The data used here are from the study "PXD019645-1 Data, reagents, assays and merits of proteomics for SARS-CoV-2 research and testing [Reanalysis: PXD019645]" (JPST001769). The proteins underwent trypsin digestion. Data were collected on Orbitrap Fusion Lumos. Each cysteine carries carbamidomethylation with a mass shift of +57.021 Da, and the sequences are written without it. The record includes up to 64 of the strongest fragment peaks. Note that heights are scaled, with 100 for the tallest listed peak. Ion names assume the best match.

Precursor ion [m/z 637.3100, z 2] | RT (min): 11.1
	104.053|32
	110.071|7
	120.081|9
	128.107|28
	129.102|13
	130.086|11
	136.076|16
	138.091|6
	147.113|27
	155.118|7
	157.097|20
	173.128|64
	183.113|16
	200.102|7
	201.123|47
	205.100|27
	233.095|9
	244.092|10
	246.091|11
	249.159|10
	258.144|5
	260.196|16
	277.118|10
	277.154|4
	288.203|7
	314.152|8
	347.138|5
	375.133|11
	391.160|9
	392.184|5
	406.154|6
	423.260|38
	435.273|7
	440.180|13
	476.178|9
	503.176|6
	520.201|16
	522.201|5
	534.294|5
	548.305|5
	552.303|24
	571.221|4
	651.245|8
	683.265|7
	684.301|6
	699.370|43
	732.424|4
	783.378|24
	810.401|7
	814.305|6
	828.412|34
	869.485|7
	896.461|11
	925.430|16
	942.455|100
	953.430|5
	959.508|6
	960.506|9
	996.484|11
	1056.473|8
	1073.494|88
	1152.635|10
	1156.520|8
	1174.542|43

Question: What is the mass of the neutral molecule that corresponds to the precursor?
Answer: The neutral mass is 1272.605 Da, from (m/z − 1.00728) × 2.

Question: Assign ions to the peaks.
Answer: 104.053 (immonium M); 120.081 (immonium F); 129.102 (y1-18); 130.086 (y1-17); 136.076 (immonium Y); 147.113 (y1); 173.128 (a2); 183.113 (b2-18); 201.123 (b2); 205.100 (TM-28 internal); 233.095 (TM internal); 244.092 (NE internal); 246.091 (MN internal); 249.159 (YL-28 internal); 260.196 (y2); 277.118 (EF internal); 277.154 (YL internal); 314.152 (b3-18); 347.138 (TMN internal); 375.133 (MNE internal); 391.160 (NEF internal); 423.260 (y3); 440.180 (FEY internal); 476.178 (TMNE internal); 520.201 (NEFE internal); 522.201 (MNEF internal); 534.294 (y4-18); 552.303 (y4); 699.370 (y5); 810.401 (y6-18); 828.412 (y6); 925.430 (y7-17); 942.455 (y7); 1056.473 (y8-17); 1073.494 (y8); 1174.542 (y9)

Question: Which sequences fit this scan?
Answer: {"VTMNEFEYLK": "99%"}

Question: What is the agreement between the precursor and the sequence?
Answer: theoretical_mz=637.3103; error=-0.5 ppm.

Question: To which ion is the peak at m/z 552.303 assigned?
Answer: m/z 552.303, ion y4, the last 4 residues (EYLK), charge 1+.